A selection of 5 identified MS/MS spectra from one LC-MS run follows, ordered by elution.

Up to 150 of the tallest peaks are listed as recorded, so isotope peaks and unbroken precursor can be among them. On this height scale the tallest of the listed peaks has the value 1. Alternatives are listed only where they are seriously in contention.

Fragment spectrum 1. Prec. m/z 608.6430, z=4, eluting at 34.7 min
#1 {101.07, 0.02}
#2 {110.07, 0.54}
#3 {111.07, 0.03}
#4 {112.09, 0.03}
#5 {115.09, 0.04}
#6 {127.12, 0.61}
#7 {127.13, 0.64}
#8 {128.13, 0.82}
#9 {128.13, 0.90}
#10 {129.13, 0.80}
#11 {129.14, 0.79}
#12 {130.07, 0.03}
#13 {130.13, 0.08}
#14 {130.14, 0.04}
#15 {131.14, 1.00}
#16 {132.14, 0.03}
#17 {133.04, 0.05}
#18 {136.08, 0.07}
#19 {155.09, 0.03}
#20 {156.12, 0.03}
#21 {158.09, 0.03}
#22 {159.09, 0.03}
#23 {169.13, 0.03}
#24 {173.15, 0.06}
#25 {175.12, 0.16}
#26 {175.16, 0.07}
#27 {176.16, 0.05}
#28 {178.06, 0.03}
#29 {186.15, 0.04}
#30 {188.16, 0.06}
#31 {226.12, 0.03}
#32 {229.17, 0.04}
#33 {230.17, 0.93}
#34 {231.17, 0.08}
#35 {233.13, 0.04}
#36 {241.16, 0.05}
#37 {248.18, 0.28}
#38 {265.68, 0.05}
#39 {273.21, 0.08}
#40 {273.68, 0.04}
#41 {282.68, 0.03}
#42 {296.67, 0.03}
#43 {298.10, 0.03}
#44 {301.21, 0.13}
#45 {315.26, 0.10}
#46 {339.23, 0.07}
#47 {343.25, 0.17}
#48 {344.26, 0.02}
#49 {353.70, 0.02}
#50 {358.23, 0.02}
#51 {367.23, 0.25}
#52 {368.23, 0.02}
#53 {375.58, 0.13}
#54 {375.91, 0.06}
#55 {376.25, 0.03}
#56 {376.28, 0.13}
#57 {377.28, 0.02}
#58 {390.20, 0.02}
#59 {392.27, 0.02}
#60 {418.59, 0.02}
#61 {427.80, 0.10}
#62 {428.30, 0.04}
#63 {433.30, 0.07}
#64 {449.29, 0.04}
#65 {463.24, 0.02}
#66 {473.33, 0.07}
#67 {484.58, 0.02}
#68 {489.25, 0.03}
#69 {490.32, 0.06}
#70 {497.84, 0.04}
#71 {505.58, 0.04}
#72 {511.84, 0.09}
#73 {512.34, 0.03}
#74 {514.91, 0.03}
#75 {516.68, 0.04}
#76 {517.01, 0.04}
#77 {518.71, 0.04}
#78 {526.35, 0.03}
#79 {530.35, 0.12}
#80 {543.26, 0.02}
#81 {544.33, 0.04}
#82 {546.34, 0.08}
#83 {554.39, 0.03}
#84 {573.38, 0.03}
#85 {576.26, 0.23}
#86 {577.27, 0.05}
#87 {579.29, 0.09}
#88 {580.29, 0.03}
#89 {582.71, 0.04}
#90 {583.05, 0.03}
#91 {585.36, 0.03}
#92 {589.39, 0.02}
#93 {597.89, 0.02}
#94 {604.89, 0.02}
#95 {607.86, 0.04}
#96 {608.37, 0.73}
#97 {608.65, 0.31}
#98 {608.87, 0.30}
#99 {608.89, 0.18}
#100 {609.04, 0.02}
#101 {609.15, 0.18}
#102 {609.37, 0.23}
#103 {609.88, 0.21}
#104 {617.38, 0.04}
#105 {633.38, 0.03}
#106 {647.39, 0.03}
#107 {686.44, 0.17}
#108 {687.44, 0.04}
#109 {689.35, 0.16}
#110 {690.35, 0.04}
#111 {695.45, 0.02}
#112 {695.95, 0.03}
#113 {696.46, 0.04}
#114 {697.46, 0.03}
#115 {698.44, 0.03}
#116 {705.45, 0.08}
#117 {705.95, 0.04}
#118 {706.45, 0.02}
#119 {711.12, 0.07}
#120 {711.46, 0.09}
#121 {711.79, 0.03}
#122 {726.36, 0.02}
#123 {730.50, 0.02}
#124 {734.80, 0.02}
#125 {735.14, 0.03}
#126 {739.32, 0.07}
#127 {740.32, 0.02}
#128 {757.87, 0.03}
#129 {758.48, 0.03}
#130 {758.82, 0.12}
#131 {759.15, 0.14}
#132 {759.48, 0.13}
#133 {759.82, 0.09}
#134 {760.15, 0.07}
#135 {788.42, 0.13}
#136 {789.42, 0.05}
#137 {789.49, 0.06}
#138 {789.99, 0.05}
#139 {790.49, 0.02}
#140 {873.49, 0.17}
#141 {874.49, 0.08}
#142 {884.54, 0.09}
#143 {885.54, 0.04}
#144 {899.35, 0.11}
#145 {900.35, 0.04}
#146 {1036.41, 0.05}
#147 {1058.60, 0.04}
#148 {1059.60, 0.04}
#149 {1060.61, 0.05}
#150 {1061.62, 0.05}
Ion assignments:
- y1+ +K(tmt), 376.28
- y2+ +N, 490.32
- y3+ +V, 589.39
- y4+ +P, 686.44
- y6+ +PT, 884.54
- y9++ +PAK(tmt), 705.45
- y11++ +PA, 789.49
- y14+++ +PVK(tmt), 711.12
- b1+ +(tmt)-A, 301.21
- b4++ +PVK(tmt), 427.80
- b6++ +PA, 511.84
- b9+++ +PAK(tmt), 516.68
- b11+++ +PT, 582.71
- a1+, 273.21
- precursor++++, 608.65
- intact tag, 230.17
- reporter, 127.12
- reporter, 127.13
- reporter, 128.13
- reporter, 128.13
- reporter, 129.13
- reporter, 129.14
- reporter, 130.13
- reporter, 130.14
- reporter, 131.14
- reporter iso1, 132.14
- intact tag iso1, 231.17
- y1+ iso1, 377.28
- b4++ iso1, 428.30
- b6++ iso1, 512.34
- b9+++ iso1, 517.01
- b11+++ iso1, 583.05
- precursor++++ iso1, 608.89
- precursor++++ iso2, 609.15
- y4+ iso1, 687.44
- y9++ iso1, 705.95
- y9++ iso2, 706.45
- y14+++ iso1, 711.46
- y14+++ iso2, 711.79
- y11++ iso1, 789.99
- y11++ iso2, 790.49
- y6+ iso1, 885.54
Top candidate: (tmt)-APVK(tmt)PAPAK(tmt)PTPVNK(tmt) (95%)
Chemical formula: C102[13C]16H199N23[15N]4O26; Species: Oreochromis niloticus; Precursor neutral mass: 2430.543 Da

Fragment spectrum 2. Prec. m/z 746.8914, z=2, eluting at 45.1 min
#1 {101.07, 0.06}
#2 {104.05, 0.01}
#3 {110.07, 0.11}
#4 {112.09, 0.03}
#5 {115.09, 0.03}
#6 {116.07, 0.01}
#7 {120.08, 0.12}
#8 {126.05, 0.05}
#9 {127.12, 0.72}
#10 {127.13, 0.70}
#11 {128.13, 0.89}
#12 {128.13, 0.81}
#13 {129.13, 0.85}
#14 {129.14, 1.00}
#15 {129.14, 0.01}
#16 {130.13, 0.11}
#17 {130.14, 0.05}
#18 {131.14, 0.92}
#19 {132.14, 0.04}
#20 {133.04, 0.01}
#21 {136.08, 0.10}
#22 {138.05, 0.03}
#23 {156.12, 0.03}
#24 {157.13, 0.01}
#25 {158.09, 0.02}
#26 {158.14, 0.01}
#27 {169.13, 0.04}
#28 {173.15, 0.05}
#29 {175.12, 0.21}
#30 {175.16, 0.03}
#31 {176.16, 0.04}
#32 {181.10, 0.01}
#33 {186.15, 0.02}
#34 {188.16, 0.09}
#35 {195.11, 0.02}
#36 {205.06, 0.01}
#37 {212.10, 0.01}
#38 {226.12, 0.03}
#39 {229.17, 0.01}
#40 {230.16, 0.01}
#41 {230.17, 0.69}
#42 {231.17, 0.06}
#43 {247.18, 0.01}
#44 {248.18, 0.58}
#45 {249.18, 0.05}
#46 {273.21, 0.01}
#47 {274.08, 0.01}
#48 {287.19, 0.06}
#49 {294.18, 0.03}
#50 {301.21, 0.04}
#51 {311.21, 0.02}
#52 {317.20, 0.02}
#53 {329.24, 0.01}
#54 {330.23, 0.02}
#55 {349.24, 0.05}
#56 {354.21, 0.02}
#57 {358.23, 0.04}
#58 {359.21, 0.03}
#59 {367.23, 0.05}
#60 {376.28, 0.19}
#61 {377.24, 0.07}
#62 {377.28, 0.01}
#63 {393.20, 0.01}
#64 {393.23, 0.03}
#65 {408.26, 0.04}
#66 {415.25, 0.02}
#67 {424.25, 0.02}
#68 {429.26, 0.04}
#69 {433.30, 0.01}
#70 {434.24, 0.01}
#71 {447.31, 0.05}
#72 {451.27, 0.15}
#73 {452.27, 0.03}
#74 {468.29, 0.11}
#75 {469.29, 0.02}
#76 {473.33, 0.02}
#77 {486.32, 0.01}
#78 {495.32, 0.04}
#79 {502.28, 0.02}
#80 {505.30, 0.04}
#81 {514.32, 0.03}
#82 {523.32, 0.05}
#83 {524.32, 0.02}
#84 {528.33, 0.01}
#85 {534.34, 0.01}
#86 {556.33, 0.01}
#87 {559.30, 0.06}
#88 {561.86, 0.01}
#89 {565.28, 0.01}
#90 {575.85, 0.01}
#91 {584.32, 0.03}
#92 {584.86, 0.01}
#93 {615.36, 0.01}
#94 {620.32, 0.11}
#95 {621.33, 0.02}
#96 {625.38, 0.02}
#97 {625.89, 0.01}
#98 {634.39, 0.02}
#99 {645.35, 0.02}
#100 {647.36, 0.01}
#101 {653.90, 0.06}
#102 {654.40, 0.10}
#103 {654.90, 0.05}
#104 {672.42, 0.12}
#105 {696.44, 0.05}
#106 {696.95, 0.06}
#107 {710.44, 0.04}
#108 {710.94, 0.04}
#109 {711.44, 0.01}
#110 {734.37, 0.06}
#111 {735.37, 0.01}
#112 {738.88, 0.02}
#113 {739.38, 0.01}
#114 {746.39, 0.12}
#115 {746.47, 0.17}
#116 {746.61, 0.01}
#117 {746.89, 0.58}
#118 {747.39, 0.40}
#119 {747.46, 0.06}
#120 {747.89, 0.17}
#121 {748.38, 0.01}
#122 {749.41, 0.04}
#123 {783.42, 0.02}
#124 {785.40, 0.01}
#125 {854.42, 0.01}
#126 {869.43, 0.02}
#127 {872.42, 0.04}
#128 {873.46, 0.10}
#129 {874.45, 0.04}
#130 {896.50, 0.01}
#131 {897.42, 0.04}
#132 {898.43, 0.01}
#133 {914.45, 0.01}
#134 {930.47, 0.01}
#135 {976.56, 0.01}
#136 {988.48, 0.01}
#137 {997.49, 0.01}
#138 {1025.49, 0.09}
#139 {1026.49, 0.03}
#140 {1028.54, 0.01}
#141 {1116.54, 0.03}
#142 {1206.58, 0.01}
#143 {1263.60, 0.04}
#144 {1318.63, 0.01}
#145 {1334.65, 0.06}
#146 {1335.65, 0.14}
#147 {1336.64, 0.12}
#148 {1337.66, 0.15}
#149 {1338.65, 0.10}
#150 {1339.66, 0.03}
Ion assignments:
- y1+ +R, 175.12
- y4+ +PPV, 468.29
- y7+ +NYQ, 873.46
- y8+ +D, 988.48
- y9+ +Q, 1116.54
- b1+ +(tmt)-F, 377.24
- b2+ +Q, 505.30
- b3+ +D, 620.32
- b4+ +N, 734.37
- b5+ +Y, 897.42
- b6+ +Q, 1025.49
- y1-NH3+, 158.09
- y3-NH3+, 354.21
- y4-NH3+, 451.27
- a1+, 349.24
- a6+, 997.49
- precursor++, 746.89
- PPV internal, 294.18
- imm Q, 101.07
- imm R-NH3, 112.09
- imm F, 120.08
- imm Y, 136.08
- intact tag, 230.17
- reporter, 127.12
- reporter, 127.13
- reporter, 128.13
- reporter, 128.13
- reporter, 129.13
- reporter, 129.14
- reporter, 129.14
- reporter, 130.13
- reporter, 130.14
- reporter, 131.14
- reporter iso1, 132.14
- intact tag iso1, 231.17
- y4-NH3+ iso1, 452.27
- y4+ iso1, 469.29
- b3+ iso1, 621.33
- b4+ iso1, 735.37
- precursor++ iso1, 747.39
- precursor++ iso2, 747.89
- precursor++ iso3, 748.38
- y7+ iso1, 874.45
- b5+ iso1, 898.43
- b6+ iso1, 1026.49
Top candidate: (tmt)-FQDNYQPPVR (90%)
Chemical formula: C65[13C]4H102N17[15N]O19; Species: Oreochromis niloticus; Precursor neutral mass: 1491.768 Da

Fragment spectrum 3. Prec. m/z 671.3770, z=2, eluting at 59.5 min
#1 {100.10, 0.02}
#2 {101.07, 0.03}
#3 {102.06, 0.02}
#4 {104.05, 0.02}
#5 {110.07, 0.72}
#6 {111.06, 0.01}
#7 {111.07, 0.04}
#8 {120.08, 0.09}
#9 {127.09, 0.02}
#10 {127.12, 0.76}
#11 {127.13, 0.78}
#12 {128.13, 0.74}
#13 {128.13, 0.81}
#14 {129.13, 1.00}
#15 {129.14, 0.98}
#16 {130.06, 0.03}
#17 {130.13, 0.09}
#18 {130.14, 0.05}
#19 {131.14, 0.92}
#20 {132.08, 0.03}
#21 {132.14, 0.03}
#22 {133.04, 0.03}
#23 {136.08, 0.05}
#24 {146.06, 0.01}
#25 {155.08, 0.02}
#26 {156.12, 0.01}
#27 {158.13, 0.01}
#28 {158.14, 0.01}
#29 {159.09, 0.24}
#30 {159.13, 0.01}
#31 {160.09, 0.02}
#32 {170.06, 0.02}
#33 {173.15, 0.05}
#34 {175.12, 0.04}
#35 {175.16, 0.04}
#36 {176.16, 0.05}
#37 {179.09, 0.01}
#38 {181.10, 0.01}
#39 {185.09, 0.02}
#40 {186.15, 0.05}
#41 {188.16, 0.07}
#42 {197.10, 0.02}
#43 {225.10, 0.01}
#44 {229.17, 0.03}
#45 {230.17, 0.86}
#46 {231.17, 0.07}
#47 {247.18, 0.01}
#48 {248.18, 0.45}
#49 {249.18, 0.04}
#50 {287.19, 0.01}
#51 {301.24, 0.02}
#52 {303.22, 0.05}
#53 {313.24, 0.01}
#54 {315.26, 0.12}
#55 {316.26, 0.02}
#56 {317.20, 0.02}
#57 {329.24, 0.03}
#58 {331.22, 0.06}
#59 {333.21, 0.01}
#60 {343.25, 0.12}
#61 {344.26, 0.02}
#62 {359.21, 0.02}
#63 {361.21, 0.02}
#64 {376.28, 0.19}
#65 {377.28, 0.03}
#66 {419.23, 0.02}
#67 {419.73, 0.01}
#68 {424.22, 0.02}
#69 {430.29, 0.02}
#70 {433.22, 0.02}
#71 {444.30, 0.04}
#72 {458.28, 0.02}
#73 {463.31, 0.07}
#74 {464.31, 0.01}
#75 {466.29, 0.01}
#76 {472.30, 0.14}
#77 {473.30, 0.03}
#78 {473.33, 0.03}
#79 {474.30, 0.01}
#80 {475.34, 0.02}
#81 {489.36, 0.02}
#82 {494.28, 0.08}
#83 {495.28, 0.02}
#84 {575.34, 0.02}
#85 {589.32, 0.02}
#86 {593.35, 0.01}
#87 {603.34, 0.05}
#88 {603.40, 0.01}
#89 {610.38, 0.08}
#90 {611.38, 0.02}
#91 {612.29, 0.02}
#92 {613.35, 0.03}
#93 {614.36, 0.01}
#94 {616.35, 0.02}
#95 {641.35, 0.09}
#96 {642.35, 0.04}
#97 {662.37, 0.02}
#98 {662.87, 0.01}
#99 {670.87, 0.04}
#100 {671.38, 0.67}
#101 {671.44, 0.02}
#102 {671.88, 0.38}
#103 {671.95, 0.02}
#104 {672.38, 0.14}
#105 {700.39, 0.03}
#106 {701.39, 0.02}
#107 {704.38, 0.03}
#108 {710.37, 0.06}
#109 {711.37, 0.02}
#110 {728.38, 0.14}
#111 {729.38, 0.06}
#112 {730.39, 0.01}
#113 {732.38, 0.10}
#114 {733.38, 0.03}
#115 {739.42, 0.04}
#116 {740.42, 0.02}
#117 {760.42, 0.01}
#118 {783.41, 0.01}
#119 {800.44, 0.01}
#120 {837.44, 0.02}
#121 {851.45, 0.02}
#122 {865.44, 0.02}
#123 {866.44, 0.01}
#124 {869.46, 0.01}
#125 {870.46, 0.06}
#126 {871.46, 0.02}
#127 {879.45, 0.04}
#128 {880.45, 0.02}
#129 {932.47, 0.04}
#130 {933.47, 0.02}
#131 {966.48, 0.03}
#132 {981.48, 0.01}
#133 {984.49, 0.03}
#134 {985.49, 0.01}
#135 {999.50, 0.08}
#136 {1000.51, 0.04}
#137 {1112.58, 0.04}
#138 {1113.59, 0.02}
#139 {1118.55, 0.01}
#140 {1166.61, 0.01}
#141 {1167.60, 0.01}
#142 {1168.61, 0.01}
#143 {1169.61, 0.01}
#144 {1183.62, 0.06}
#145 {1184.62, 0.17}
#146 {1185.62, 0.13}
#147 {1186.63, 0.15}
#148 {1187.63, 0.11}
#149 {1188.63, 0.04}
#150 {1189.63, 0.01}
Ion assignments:
- y1+ +K(tmt), 376.28
- y2+ +S, 463.31
- y3+ +F, 610.38
- y4+ +E, 739.42
- y5+ +M, 870.46
- y6+ +E, 999.50
- b1+ +(tmt)-I, 343.25
- b2+ +E, 472.30
- b3+ +M, 603.34
- b4+ +E, 732.38
- b5+ +F, 879.45
- b6+ +S, 966.48
- y3-NH3+, 593.35
- y4-H2O++, 361.21
- a1+, 315.26
- a2+, 444.30
- a3+, 575.34
- a4+, 704.38
- a5+, 851.45
- precursor-H2O++, 662.37
- precursor++, 671.38
- imm E, 102.06
- imm M, 104.05
- imm F, 120.08
- intact tag, 230.17
- reporter, 127.12
- reporter, 127.13
- reporter, 128.13
- reporter, 128.13
- reporter, 129.13
- reporter, 129.14
- reporter, 130.13
- reporter, 130.14
- reporter, 131.14
- reporter iso1, 132.14
- intact tag iso1, 231.17
- a1+ iso1, 316.26
- b1+ iso1, 344.26
- y1+ iso1, 377.28
- y2+ iso1, 464.31
- b2+ iso1, 473.30
- y3+ iso1, 611.38
- precursor-H2O++ iso1, 662.87
- precursor++ iso1, 671.88
- precursor++ iso2, 672.38
- b4+ iso1, 733.38
- y4+ iso1, 740.42
- y5+ iso1, 871.46
- b5+ iso1, 880.45
- y6+ iso1, 1000.51
Top candidate: (tmt)-IEMEFSK(tmt) (90%)
Chemical formula: C55[13C]8H102N10[15N]2O17S; Species: Oreochromis niloticus; Precursor neutral mass: 1340.739 Da

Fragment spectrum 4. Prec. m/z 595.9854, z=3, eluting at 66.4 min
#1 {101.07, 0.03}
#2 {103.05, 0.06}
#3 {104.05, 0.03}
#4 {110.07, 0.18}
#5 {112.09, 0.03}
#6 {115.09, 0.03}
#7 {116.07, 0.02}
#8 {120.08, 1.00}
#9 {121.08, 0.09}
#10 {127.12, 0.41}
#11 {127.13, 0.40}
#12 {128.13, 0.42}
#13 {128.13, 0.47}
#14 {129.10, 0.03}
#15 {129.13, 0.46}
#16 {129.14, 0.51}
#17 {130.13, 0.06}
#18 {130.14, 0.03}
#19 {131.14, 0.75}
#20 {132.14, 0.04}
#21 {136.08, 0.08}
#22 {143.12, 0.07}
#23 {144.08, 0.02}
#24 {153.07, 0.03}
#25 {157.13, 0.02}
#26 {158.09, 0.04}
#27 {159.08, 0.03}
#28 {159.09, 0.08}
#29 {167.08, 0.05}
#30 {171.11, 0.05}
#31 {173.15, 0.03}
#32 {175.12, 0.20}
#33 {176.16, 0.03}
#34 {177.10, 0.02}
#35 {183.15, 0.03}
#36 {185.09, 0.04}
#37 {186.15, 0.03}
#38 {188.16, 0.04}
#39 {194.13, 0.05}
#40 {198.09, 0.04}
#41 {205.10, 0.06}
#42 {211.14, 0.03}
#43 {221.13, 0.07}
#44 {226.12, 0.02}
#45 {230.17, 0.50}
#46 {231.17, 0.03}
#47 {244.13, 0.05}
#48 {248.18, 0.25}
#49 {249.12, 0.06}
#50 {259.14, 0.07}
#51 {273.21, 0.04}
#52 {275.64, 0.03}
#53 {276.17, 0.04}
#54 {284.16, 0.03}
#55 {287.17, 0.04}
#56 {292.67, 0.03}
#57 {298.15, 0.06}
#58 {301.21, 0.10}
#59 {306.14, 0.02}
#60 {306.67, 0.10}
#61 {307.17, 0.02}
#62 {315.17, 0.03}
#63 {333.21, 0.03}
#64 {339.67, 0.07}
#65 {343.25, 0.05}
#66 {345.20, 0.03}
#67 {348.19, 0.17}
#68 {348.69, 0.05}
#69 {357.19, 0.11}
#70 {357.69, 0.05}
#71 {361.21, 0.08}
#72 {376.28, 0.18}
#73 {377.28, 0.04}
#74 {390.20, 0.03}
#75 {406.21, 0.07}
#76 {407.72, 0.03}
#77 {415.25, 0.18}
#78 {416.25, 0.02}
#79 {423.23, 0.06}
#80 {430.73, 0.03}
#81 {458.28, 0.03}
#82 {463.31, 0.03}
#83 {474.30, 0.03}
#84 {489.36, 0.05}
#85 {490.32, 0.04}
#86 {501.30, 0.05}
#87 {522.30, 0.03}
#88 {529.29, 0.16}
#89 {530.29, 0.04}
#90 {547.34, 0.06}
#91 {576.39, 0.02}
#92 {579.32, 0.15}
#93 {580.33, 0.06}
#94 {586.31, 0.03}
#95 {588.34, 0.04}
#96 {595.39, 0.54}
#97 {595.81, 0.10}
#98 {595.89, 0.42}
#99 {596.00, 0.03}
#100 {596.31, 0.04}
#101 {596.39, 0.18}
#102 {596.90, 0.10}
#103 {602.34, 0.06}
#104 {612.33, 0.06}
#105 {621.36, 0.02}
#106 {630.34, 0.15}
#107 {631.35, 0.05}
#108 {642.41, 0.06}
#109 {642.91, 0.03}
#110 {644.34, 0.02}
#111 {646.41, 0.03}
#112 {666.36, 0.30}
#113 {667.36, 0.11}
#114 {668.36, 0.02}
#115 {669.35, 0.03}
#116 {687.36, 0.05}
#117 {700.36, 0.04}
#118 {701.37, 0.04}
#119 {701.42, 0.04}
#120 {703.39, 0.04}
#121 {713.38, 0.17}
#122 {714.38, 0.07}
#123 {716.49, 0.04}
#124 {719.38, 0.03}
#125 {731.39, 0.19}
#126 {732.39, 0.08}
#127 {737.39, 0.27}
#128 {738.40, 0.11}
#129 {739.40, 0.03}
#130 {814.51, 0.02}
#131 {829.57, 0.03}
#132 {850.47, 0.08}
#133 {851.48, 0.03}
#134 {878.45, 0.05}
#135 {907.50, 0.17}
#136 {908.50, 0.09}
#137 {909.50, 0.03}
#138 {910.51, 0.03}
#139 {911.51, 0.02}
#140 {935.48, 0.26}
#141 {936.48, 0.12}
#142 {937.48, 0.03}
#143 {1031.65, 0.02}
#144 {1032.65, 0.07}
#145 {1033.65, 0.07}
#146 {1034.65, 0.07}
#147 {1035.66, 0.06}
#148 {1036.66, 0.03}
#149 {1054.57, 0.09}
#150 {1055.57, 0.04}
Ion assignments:
- y1+ +R, 175.12
- y2+ +T, 276.17
- y3+ +F, 423.23
- y4+ +V, 522.30
- y5+ +G, 579.32
- y6+ +S, 666.36
- y7+ +A, 737.39
- y8+ +L, 850.47
- y9+ +G, 907.50
- y10+ +F, 1054.57
- b1+ +(tmt)-A, 301.21
- b2+ +N, 415.25
- b3+ +N, 529.29
- b4+ +T, 630.34
- b5+ +T, 731.39
- b6+ +F, 878.45
- b7+ +G, 935.48
- y1-NH3+, 158.09
- y2-NH3+, 259.14
- y3-NH3+, 406.21
- y7-H2O+, 719.38
- b4-H2O+, 612.33
- b5-H2O+, 713.38
- a1+, 273.21
- a3+, 501.30
- a4+, 602.34
- a5+, 703.39
- GL-CO internal, 143.12
- AS internal, 159.08
- GL internal, 171.11
- FG-CO internal, 177.10
- FG internal, 205.10
- TF-CO internal, 221.13
- SGV-H2O internal, 226.12
- SGV internal, 244.13
- TF internal, 249.12
- TFG internal, 306.14
- ASGV internal, 315.17
- imm R-NH3, 112.09
- imm F, 120.08
- intact tag, 230.17
- reporter, 127.12
- reporter, 127.13
- reporter, 128.13
- reporter, 128.13
- reporter, 129.13
- reporter, 129.14
- reporter, 130.13
- reporter, 130.14
- reporter, 131.14
- imm F iso1, 121.08
- reporter iso1, 132.14
- intact tag iso1, 231.17
- b2+ iso1, 416.25
- b3+ iso1, 530.29
- y5+ iso1, 580.33
- b4+ iso1, 631.35
- y6+ iso1, 667.36
- y6+ iso2, 668.36
- b5-H2O+ iso1, 714.38
- b5+ iso1, 732.39
- y7+ iso1, 738.40
- y7+ iso2, 739.40
- y8+ iso1, 851.48
- y9+ iso1, 908.50
- y9+ iso2, 909.50
- y9+ iso3, 910.51
- b7+ iso1, 936.48
- b7+ iso2, 937.48
- y10+ iso1, 1055.57
Top candidate: (tmt)-ANNTTFGLASGVFTR picked at isotope +1 (90%)
Chemical formula: C76[13C]4H126N21[15N]O24; Precursor neutral mass: 1784.934 Da (M+1 peak)

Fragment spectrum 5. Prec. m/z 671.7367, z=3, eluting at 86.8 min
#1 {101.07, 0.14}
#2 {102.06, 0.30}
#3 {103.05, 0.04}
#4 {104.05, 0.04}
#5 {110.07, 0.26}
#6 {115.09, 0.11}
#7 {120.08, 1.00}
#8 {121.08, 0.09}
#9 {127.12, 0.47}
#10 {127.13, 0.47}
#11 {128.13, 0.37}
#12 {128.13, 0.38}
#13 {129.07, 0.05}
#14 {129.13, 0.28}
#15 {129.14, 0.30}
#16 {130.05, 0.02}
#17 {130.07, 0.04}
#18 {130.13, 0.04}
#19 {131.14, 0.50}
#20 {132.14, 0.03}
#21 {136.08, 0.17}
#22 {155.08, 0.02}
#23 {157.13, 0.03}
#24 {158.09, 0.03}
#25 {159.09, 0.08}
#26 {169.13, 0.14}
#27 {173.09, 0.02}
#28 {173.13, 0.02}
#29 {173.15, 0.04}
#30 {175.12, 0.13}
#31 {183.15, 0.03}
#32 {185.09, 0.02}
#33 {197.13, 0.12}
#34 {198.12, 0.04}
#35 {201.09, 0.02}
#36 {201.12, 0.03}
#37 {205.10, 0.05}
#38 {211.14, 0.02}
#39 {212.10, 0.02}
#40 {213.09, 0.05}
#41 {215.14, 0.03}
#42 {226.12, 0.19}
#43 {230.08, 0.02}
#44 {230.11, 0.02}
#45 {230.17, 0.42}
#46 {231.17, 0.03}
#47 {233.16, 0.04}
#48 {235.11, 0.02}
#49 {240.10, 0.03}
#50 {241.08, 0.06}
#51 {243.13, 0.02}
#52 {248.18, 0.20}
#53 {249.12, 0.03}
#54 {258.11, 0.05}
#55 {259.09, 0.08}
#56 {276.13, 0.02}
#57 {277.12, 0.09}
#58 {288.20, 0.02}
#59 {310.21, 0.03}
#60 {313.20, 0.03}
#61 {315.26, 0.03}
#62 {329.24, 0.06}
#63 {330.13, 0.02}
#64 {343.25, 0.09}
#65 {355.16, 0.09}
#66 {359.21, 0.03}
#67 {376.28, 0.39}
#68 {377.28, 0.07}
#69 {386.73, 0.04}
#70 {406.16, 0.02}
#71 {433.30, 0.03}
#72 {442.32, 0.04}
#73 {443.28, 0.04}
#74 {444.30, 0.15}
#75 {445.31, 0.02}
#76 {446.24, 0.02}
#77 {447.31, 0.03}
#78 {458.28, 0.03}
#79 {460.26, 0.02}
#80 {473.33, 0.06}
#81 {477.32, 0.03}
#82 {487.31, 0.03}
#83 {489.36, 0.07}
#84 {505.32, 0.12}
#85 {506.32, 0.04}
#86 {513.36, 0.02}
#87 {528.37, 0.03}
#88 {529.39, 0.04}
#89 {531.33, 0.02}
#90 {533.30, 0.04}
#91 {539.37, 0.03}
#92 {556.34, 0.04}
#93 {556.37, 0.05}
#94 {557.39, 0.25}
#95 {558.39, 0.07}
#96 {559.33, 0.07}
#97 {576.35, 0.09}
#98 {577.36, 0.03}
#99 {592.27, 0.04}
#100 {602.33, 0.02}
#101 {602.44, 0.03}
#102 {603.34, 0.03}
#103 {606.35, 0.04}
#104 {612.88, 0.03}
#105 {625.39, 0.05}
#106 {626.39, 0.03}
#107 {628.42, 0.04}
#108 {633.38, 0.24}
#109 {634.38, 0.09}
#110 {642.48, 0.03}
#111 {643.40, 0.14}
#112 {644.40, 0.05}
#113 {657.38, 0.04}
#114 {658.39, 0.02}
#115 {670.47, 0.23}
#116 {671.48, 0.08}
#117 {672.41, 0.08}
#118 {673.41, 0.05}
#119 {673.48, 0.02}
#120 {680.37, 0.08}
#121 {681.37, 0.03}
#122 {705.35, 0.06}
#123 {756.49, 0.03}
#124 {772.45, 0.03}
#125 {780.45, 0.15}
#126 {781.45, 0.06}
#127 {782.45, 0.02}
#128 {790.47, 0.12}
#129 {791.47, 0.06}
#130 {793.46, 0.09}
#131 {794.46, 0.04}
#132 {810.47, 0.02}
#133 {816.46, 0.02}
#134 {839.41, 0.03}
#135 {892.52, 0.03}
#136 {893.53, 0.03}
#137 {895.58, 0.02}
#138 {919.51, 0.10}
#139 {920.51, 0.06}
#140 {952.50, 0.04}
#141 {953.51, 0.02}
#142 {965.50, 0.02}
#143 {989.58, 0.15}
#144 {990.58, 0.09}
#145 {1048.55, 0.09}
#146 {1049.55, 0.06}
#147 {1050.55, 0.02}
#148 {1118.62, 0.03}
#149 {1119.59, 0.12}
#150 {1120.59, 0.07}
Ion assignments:
- y1+ +R, 175.12
- y2+ +L, 288.20
- y5+ +SGT, 533.30
- y6+ +F, 680.37
- y7+ +L, 793.46
- y8+ +V, 892.52
- y9+ +P, 989.58
- y10+ +E, 1118.62
- b1+ +(tmt)-L, 343.25
- b2+ +T, 444.30
- b3+ +I, 557.39
- b6+ +IPQ, 895.58
- y1-NH3+, 158.09
- b3-H2O+, 539.37
- a1+, 315.26
- a3+, 529.39
- PVL internal, 310.21
- PQE internal, 355.16
- imm Q, 101.07
- imm E, 102.06
- imm F, 120.08
- intact tag, 230.17
- reporter, 127.12
- reporter, 127.13
- reporter, 128.13
- reporter, 128.13
- reporter, 129.13
- reporter, 129.14
- reporter, 130.13
- reporter, 131.14
- imm F iso1, 121.08
- reporter iso1, 132.14
- intact tag iso1, 231.17
- b2+ iso1, 445.31
- b3+ iso1, 558.39
- y6+ iso1, 681.37
- y7+ iso1, 794.46
- y8+ iso1, 893.53
- y9+ iso1, 990.58
Top candidate: (tmt)-LTIIPQEPVLFSGTLR (98%)
Chemical formula: C91[13C]4H158N21[15N]O25; Species: Oreochromis niloticus; Precursor neutral mass: 2012.188 Da

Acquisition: Origin (species): Oreochromis niloticus niloticus. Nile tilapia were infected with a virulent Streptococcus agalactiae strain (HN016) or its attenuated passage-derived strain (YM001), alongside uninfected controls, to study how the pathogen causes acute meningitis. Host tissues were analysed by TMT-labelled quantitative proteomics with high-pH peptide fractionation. Recorded for this sample: fraction: 10. Digestion of the proteins employed trypsin. Peptides were fragmented with HCD and the spectra were recorded on Q Exactive.